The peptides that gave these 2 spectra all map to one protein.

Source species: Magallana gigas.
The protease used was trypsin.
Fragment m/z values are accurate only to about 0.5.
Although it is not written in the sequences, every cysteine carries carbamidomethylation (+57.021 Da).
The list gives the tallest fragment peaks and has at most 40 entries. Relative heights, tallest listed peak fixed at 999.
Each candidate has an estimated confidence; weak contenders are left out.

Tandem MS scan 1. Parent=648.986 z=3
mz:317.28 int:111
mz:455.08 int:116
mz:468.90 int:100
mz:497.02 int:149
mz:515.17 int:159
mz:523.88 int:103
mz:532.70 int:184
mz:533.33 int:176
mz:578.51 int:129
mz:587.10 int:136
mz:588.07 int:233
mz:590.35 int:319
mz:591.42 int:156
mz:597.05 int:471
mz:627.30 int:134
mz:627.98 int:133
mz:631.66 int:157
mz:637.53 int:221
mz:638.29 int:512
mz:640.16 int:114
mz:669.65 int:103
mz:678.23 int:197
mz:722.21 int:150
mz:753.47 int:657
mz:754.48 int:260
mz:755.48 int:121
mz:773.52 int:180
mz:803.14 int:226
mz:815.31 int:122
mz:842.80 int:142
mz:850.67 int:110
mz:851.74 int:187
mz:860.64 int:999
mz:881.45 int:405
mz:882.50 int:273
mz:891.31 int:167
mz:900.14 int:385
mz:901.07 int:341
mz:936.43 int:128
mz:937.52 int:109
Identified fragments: 317.28: y3, 590.35: y5, 753.47: y6, 881.45: y7, 587.10: y9²⁺, 515.17: b4, 773.52: b6, 936.43: b7, 468.90: b7²⁺, 532.70: b8²⁺, 597.05: b9²⁺, 678.23: b10²⁺, 722.21: b11²⁺, 815.31: b12²⁺, 850.67: b13²⁺, 900.14: b14²⁺, 627.30: b5-NH3, 523.88: b8-H2O²⁺, 591.42: y5 iso1, 754.48: y6 iso1, 882.50: y7 iso1
Putative IDs:
- KKEEEEYQQYSWAVK	0.99

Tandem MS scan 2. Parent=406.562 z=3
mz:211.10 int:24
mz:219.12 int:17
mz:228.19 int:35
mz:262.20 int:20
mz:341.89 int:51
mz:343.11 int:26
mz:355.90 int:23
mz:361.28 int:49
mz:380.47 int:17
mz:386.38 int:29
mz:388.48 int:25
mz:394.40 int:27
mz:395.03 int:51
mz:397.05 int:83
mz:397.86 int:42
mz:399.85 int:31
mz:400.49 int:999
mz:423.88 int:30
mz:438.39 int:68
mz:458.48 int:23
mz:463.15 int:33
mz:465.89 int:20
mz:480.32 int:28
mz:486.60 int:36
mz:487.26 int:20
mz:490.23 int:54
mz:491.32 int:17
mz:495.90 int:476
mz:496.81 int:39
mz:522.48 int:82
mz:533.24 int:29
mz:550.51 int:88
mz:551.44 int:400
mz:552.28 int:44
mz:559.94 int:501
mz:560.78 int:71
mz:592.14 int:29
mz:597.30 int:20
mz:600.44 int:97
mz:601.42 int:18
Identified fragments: 533.24: y5, 438.39: y8²⁺, 495.90: y9²⁺, 559.94: y10²⁺, 228.19: b2
Putative IDs:
- VQDTLKDSLAK	0.98

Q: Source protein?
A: Formin-binding protein 1-like protein (A0A8W8KZG0).

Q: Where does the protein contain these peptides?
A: KKEEEEYQQYSWAVK (57-71), VQDTLKDSLAK (122-132).

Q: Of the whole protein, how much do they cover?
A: Residues covered: 26; residues in the protein: 596; coverage: 4%.